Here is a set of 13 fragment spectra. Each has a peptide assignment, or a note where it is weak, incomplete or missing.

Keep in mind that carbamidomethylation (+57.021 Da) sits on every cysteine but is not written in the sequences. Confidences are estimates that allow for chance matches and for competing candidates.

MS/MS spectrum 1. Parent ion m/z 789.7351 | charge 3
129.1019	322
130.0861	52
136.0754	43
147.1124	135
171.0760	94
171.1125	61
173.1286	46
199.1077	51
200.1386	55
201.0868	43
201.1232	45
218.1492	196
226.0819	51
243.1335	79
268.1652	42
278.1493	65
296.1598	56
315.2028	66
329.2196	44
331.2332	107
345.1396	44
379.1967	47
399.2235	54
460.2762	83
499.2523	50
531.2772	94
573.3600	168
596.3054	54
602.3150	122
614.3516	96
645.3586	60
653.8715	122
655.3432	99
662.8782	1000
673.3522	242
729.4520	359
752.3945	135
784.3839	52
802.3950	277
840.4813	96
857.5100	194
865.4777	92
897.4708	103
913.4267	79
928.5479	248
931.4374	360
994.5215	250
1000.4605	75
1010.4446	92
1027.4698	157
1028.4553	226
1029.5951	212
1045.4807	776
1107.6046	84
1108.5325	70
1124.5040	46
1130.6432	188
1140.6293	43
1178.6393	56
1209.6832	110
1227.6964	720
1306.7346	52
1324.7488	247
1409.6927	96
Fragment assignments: none made
Putative peptide: no reliable match

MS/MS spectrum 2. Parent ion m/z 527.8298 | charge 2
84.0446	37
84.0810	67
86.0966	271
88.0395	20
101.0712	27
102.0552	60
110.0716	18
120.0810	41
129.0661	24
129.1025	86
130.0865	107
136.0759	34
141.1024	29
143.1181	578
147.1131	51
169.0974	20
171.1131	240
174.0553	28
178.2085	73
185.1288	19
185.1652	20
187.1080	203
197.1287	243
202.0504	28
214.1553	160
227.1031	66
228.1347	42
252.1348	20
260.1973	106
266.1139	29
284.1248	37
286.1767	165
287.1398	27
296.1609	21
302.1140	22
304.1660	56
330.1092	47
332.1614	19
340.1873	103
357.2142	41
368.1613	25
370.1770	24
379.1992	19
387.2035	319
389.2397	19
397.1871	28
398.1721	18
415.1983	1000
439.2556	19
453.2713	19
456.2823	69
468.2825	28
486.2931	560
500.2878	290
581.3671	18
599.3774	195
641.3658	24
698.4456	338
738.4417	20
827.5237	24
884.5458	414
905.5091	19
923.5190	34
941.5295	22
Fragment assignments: none made
Putative peptide: no peptide assigned

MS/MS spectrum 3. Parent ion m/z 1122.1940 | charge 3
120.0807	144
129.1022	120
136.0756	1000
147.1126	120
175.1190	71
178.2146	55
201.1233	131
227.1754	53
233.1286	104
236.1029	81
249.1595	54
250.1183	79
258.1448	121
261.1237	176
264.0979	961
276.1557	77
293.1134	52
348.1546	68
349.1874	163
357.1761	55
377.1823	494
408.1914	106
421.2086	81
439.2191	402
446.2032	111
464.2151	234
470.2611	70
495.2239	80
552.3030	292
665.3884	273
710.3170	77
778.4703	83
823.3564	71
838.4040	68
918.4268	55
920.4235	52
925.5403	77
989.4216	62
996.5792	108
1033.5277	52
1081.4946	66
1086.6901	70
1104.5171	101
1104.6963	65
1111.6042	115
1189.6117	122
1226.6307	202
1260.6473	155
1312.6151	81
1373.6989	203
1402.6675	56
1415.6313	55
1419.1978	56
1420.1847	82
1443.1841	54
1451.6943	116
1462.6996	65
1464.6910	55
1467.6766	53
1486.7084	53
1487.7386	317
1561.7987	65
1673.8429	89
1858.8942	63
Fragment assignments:
mz,ion
120.0807,immonium F
129.1022,y1-H2O
136.0756,immonium Y
147.1126,y1
201.1233,int. LS
227.1754,int. IL
233.1286,int. PY-CO
258.1448,y2-H2O
261.1237,int. PY
276.1557,y2
293.1134,int. YE
348.1546,int. SPY
408.1914,int. PYF
421.2086,y3-H2O
439.2191,y3
495.2239,int. SPYF
552.3030,y4
665.3884,y5
778.4703,y6
925.5403,y7
996.5792,y8
1111.6042,y9
1226.6307,y10
1312.6151,y22-H2O++
1373.6989,y11
1487.7386,y12
1673.8429,y14
Putative peptide: [Acetyl]-GYLSPYFSTN[Deamidated]KENM[Oxidation]SVNFDDAFILIYEK
ID confidence: weak, 40%
Runners-up: [Acetyl]-GYLSPYFSTNKEN[Deamidated]M[Oxidation]SVNFDDAFILIYEK - weak, 40%; [Acetyl]-GYLSPYFSTNKENM[Oxidation]SVNFDDAFILIYEK isolated at M+1 - very weak, 20%

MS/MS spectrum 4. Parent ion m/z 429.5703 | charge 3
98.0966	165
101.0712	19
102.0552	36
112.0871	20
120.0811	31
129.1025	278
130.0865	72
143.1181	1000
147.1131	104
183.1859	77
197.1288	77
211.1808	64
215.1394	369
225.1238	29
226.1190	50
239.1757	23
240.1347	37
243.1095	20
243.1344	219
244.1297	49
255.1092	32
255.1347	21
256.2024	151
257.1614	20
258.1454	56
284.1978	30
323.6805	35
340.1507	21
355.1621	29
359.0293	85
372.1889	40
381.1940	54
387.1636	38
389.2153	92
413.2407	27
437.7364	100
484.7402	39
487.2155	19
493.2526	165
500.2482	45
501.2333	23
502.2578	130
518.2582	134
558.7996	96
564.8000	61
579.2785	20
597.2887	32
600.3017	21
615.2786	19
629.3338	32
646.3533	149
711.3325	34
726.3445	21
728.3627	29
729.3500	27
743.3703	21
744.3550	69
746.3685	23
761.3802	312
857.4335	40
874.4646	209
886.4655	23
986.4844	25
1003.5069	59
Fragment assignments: none made
Putative peptide: no confident match

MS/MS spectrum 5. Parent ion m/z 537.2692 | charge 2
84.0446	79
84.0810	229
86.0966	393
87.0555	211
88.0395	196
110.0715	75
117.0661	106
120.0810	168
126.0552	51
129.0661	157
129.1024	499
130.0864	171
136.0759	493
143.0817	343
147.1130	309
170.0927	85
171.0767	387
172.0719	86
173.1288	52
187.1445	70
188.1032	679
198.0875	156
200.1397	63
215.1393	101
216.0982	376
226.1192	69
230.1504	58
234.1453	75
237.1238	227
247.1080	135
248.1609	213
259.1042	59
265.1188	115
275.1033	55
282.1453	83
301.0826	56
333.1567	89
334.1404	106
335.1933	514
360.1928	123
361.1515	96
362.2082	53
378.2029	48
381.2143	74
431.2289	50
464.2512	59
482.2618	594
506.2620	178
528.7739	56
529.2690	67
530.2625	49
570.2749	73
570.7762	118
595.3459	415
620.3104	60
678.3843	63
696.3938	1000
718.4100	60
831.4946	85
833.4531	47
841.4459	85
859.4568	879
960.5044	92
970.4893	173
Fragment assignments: none made
Putative peptide: no reliable match

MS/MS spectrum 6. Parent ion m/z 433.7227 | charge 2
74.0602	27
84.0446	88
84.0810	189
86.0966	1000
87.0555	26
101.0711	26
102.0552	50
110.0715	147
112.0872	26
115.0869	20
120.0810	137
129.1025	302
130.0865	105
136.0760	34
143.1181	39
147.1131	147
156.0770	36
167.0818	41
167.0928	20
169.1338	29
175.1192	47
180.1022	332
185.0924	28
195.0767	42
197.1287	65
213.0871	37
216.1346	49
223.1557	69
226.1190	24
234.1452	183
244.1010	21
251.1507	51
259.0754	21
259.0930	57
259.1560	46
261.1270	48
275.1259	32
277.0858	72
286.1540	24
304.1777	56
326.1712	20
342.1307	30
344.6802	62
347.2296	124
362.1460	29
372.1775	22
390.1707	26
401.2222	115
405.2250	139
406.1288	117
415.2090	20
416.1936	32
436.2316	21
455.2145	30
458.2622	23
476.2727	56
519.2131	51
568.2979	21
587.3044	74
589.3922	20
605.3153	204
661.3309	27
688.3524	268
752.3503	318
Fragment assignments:
mz,ion
84.0446,immonium E-H2O
84.0810,immonium K-NH3
86.0966,immonium L/I
102.0552,immonium E
129.1025,y1-H2O
130.0865,y1-NH3
147.1131,y1
197.1287,b2-CH4SO
216.1346,y2-H2O
234.1452,y2
259.0754,int. M[Oxidation]E-H2O
259.0930,int. EE
261.1270,b2
277.0858,int. M[Oxidation]E
326.1712,b3-CH4SO
347.2296,y3
372.1775,int. EEL
390.1707,b3
401.2222,precursor-CH4SO++
406.1288,int. M[Oxidation]EE
455.2145,b4-CH4SO
458.2622,y4-H2O
476.2727,y4
519.2131,b4
568.2979,b5-CH4SO
587.3044,y5-H2O
605.3153,y5
688.3524,y6-CH4SO
752.3503,y6
Putative peptide: IM[Oxidation]EELSK isolated at M+1
ID confidence: very strong, 99%
Order taken from the database: none

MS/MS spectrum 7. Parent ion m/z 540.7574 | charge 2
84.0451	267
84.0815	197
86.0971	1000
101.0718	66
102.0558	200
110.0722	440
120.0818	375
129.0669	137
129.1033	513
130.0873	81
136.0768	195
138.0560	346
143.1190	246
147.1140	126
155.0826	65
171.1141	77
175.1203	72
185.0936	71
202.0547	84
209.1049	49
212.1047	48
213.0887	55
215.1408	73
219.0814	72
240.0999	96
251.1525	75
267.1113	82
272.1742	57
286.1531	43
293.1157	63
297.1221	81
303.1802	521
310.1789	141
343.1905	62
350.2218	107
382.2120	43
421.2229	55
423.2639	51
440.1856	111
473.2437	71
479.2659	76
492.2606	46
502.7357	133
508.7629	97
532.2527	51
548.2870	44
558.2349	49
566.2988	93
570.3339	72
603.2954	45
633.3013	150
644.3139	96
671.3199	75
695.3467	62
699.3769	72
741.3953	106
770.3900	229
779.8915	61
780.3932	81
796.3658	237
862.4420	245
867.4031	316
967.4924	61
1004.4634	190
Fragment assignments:
mz,ion
84.0451,immonium E-H2O
84.0815,immonium K-NH3
86.0971,immonium L/I
102.0558,immonium E
120.0818,immonium F
129.1033,y1-H2O
130.0873,y1-NH3
136.0768,immonium Y
147.1140,y1
155.0826,b2-CH4SO
219.0814,b2
310.1789,y2
423.2639,y3
440.1856,int. YEF
508.7629,precursor-CH4SO++
532.2527,precursor-NH3++
570.3339,y4
699.3769,y5
862.4420,y6
Putative peptide: AM[Oxidation]YEFLYK
ID confidence: very strong, 99%
Order taken from the database: A1-M2

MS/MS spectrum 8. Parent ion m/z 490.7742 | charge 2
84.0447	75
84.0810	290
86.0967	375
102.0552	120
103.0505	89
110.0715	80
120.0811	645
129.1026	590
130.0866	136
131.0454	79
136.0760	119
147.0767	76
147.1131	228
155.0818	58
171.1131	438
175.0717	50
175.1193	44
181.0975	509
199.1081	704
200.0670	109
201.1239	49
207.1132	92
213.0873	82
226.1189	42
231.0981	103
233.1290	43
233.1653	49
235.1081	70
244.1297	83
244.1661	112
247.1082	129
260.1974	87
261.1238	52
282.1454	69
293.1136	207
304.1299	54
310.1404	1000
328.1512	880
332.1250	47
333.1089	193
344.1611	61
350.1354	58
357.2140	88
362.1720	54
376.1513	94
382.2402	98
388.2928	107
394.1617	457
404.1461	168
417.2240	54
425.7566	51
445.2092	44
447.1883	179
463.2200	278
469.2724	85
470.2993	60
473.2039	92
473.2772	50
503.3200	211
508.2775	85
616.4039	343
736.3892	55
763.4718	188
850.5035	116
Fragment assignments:
mz,ion
84.0810,immonium K-NH3
86.0967,immonium L/I
102.0552,a1
120.0811,immonium F
129.1026,y1-H2O
130.0866,y1-NH3
147.1131,y1
260.1974,y2
357.2140,int. LDK
382.2402,y6++
388.2928,y3
417.2240,b7++
425.7566,y7++
463.2200,int. SFLD
470.2993,int. LDKI
503.3200,y4
616.4039,y5
763.4718,y6
850.5035,y7
Putative peptide: [Acetyl]-SSFLDKIK isolated at M+1
ID confidence: strong, 90%
Order taken from the database: none

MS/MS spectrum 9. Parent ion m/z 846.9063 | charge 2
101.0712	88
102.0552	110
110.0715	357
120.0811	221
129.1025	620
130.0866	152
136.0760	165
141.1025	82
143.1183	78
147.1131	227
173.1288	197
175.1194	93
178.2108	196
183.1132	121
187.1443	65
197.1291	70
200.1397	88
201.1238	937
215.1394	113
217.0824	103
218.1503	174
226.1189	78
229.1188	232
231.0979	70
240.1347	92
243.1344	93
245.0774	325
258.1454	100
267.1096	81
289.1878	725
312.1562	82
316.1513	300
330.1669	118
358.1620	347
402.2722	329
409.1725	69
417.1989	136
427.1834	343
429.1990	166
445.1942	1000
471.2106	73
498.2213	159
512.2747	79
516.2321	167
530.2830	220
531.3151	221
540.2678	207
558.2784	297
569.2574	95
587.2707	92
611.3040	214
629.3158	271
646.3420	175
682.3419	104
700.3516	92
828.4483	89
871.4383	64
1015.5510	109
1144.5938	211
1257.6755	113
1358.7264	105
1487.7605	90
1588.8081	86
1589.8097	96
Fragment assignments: none made
Putative peptide: no reliable match

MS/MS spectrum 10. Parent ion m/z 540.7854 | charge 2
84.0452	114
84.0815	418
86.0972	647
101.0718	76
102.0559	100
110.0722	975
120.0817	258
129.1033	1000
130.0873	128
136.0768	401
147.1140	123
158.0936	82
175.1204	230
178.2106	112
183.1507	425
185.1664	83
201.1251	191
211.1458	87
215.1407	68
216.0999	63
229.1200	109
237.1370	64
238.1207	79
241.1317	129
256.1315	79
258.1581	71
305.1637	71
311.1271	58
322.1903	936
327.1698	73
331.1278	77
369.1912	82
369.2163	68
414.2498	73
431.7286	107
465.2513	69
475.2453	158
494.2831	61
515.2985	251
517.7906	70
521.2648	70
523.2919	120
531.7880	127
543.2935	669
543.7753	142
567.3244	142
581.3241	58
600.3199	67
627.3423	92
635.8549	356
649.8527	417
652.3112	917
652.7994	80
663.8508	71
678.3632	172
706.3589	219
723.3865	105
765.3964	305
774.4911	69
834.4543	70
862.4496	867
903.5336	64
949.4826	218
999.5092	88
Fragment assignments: none made
Putative peptide: not identified

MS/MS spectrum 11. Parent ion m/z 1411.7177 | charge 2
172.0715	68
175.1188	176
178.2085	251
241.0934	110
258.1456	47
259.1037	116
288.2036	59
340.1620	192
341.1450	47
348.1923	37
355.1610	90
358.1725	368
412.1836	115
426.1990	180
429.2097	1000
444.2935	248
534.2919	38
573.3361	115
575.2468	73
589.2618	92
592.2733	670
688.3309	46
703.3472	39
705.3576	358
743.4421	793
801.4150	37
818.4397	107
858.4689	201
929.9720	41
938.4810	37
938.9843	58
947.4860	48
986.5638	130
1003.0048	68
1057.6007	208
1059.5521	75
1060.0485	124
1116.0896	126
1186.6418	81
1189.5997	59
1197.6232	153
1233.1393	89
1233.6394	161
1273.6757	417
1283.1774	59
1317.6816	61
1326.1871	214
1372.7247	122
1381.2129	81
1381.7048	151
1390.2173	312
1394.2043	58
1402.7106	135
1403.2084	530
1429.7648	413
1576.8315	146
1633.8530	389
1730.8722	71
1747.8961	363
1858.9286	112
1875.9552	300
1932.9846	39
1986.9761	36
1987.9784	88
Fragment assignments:
mz,ion
172.0715,int. NG
175.1188,y1
258.1456,int. SVA
288.2036,y2
348.1923,int. AYI
444.2935,y4
573.3361,y5
743.4421,y7
818.4397,b7
858.4689,y8
929.9720,y18-NH3++
938.4810,y18++
938.9843,y18++ 13C
986.5638,y9
1003.0048,y19++
1057.6007,y10
1059.5521,y20++
1060.0485,y20++ 13C
1116.0896,y21++
1186.6418,y11
1197.6232,y22++
1233.1393,y23++
1233.6394,y23++ 13C
1273.6757,y12
1317.6816,y25-NH3++
1326.1871,y25++
1402.7106,precursor-H2O++
1403.2084,precursor-NH3++
1429.7648,y14
1576.8315,y15
1633.8530,y16
1730.8722,y17-NH3
1747.8961,y17
1858.9286,y18-NH3
1875.9552,y18
1986.9761,y19-H2O
1987.9784,y19-NH3
Putative peptide: [Acetyl]-Q[Deamidated]SVAYILEQNGFGVSEAKDGLEGVLR
ID confidence: strong, 90%
Order taken from the database: S2-V3, G13-V14, G20-L21, G23-V24

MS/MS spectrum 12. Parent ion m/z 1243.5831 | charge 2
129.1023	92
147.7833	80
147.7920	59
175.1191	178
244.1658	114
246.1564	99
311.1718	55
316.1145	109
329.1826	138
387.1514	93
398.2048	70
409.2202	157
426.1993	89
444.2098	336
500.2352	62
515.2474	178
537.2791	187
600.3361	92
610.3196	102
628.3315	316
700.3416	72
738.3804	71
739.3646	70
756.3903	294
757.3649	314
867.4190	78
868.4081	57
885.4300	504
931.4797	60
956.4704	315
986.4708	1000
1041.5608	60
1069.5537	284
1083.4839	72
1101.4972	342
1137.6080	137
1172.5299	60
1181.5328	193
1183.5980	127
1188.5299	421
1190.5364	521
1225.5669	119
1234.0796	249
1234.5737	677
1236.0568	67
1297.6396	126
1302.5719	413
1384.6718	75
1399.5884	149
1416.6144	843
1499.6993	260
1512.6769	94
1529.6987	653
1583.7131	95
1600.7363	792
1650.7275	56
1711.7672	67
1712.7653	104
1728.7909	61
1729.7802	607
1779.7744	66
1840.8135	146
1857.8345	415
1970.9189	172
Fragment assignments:
mz,ion
175.1191,y1
246.1564,y2
311.1718,b3-H2O
316.1145,int. AED
329.1826,b3
387.1514,int. AEDA
409.2202,y3
426.1993,b4-H2O
444.2098,b4
515.2474,b5
537.2791,y4
600.3361,a6
610.3196,b6-H2O
628.3315,b6
700.3416,y5
738.3804,b7-H2O
739.3646,b7-NH3
756.3903,b7
757.3649,y6
867.4190,b8-H2O
868.4081,b8-NH3
885.4300,b8
956.4704,b9
986.4708,y8
1041.5608,a10
1069.5537,b10
1083.4839,y9-H2O
1101.4972,y9
1183.5980,b11
1188.5299,y10
1234.0796,precursor-H2O++
1234.5737,precursor-NH3++
1297.6396,b12
1302.5719,y11
1384.6718,b13
1399.5884,y12-NH3
1416.6144,y12
1499.6993,b14
1512.6769,y13-NH3
1529.6987,y13
1583.7131,b15-NH3
1600.7363,b15
1711.7672,b16-NH3
1712.7653,y15-NH3
1728.7909,b16
1729.7802,y15
1840.8135,y16-NH3
1857.8345,y16
1970.9189,y17
Putative peptide: KAEDALQEALNNSN[Deamidated]TQGYQYAR isolated at M+1
ID confidence: very strong, 99%
Order taken from the database: K1-E3

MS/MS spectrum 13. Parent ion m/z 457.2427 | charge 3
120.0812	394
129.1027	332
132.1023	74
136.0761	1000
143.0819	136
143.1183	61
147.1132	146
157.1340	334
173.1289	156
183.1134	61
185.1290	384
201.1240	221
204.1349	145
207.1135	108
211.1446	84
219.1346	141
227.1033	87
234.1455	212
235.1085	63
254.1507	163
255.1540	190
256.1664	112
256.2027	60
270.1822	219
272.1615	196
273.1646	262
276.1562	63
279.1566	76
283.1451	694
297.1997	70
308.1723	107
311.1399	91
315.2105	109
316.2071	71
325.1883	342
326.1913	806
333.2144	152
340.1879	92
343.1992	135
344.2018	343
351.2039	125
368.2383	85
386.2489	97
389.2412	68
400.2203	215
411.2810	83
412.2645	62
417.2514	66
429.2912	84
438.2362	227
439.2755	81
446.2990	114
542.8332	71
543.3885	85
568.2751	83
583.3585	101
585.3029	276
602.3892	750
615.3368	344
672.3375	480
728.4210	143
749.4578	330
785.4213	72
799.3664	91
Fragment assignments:
mz,ion
120.0812,immonium F
129.1027,y1-H2O
147.1132,y1
204.1349,y2
235.1085,b5-NH3++
351.2039,y3
438.2362,y4
568.2751,b6-NH3
585.3029,b6
672.3375,y6
785.4213,b8
Putative peptide: ANKN[Deamidated]GVISFSFGK
ID confidence: moderate, 75%
Runners-up: AN[Deamidated]KNGVISFSFGK - very weak, 25%
These differ only in where the modification sits.

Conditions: This one is from Borreliella burgdorferi.